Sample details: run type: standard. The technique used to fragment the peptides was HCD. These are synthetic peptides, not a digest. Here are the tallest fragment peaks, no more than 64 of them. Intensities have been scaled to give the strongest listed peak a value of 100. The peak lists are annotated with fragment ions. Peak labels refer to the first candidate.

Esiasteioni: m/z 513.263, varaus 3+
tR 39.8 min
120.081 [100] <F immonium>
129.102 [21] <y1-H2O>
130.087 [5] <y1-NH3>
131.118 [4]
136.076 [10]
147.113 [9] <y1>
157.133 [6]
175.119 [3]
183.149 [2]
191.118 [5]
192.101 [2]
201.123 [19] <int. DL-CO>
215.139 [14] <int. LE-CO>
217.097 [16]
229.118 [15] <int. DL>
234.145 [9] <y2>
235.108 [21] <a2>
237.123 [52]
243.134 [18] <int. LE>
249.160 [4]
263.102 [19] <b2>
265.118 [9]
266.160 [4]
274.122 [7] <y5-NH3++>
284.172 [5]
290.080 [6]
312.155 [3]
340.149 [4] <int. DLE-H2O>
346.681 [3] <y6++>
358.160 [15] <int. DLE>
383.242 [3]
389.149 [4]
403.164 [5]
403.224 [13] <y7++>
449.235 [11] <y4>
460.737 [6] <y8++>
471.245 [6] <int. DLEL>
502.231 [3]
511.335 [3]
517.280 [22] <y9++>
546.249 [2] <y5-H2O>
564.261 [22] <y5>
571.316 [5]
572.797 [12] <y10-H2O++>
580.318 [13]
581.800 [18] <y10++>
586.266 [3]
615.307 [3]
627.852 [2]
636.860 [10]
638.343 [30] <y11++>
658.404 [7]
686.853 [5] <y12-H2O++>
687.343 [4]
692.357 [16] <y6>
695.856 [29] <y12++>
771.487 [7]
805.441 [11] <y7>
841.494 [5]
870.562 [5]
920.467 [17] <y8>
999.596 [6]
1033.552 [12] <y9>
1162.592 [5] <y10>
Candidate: FDLELDLKDSQSK
Chance of being right: 0.99
Alternative assignments: nothing close
Modified residues: none; Formula: C67H108N16O25; Monoisotopic mass: 1536.7672 Da; Bond coverage: 11 of 12; Order taken from the database: S10-Q11